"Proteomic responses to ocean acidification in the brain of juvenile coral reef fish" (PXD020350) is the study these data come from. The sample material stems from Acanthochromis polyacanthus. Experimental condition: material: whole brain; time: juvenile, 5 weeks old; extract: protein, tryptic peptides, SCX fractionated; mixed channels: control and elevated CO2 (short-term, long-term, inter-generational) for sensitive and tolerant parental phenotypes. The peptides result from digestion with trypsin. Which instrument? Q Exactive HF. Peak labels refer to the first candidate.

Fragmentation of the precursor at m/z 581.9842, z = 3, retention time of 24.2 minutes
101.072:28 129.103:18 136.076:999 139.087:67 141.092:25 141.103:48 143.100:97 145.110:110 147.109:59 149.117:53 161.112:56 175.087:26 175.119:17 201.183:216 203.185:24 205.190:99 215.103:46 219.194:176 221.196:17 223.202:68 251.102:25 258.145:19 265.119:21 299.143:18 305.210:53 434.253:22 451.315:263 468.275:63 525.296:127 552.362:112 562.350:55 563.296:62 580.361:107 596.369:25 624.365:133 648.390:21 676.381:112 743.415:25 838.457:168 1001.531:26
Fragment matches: {"Y immonium": 136.076, "VD internal": 215.103, "cleaved tag": 305.210, "y1": 451.315, "b1": 468.275, "b2": 525.296, "y2-18": 562.350, "y2": 580.361, "a3": 596.369, "b3": 624.365, "y3": 743.415, "b5": 838.457, "b6": 1001.531}
Matches:
* [iTRAQ8plex]-YGVVDYYEK[iTRAQ8plex] [99%]
Mass error: -1.9 ppm
Observed mass: 1742.931 Da
Stretches of unproven order: V4-D5